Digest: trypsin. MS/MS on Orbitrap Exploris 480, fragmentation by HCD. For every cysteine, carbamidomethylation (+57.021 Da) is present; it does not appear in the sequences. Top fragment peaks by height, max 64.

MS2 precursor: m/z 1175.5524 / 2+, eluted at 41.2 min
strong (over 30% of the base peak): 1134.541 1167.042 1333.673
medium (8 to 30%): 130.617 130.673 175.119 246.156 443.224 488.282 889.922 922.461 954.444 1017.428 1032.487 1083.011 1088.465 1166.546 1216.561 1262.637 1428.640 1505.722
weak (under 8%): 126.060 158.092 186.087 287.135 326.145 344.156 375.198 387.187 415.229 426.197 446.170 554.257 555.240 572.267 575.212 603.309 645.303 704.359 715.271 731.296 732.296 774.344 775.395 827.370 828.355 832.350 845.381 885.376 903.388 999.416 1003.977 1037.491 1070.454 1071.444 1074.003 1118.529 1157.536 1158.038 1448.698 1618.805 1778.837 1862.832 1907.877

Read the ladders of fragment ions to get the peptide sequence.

Precursor record: m/z 1175.5524 | charge 2+ | neutral mass 2349.090 Da.

y series from the C-terminal end, starting value H2O + H+ (19.018):
y1 175.119: +156.101 = R
y2 246.156: +71.037 = A
y3 375.198: +129.042 = E
y4 488.282: +113.084 = L/I
y5 603.309: +115.027 = D
y6 704.359: +101.050 = T
y7 775.395: +71.036 = A
y8 922.461: +147.066 = F
y9 1037.491: +115.030 = D
y10 1134.541: +97.050 = P
y11 1262.637: +128.096 = K
y12 1333.673: +71.036 = A
y13 1448.698: +115.025 = D
y14 1505.722: +57.024 = G
y15 1618.805: +113.083 = L/I
y16 1778.837: +160.032 = C(+57.02)
y17 1907.877: +129.040 = E
What remains between the final y ion and the whole peptide (MH+)? 442.22 = an unread stretch

Series: b; read from: N-terminus; start: a proton (1.007):
b2 186.087: +185.080 = perhaps A + N, or G + Q (order unknown)
b3 287.135: +101.048 = T
b4 344.156: +57.021 = G
b5 443.224: +99.068 = V
b6 572.267: +129.043 = E
b7 732.296: +160.029 = C(+57.02)
b8 845.381: +113.085 = L/I
b10 1017.428: +172.047 = perhaps D + G (order unknown)
b11 1088.465: +71.037 = A
b12 1216.561: +128.096 = K
b14 1428.640: +212.079 = perhaps D + P (order unknown)
b? 1862.832: +434.192 = an unread stretch

That gives {185.080}TGVECLGDAKPDFATDLEAR; these steps do not settle the rest. L is written for L/I.

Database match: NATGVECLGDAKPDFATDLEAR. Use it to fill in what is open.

185.080: NA, 185.080 by calculation
The peptide's calculated mass is 2349.091 Da.

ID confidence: 99%
Assignments: {"158.092": "a2", "175.119": "y1", "186.087": "b2", "246.156": "y2", "287.135": "b3", "326.145": "b4-H2O", "344.156": "b4", "375.198": "y3", "387.187": "int TGVE", "415.229": "a5", "426.197": "b5-NH3", "443.224": "b5", "446.170": "int GVEC", "488.282": "y4", "554.257": "b6-H2O", "555.240": "b6-NH3", "572.267": "b6", "603.309": "y5", "704.359": "y6", "715.271": "b7-NH3", "732.296": "b7", "775.395": "y7", "827.370": "b8-H2O", "828.355": "b8-NH3", "845.381": "b8", "885.376": "b9-NH3", "889.922": "y16 2+", "922.461": "y8", "954.444": "y17 2+", "999.416": "b10-H2O", "1003.977": "y18 2+", "1017.428": "b10", "1032.487": "y19 2+", "1037.491": "y9", "1070.454": "b11-H2O", "1071.444": "b11-NH3", "1074.003": "y20-H2O 2+", "1083.011": "y20 2+", "1088.465": "b11", "1118.529": "y21 2+", "1134.541": "y10", "1166.546": "p-H2O 2+", "1167.042": "p-NH3 2+", "1216.561": "b12", "1262.637": "y11", "1333.673": "y12", "1428.640": "b14", "1448.698": "y13", "1505.722": "y14", "1618.805": "y15", "1778.837": "y16", "1862.832": "b18", "1907.877": "y17"}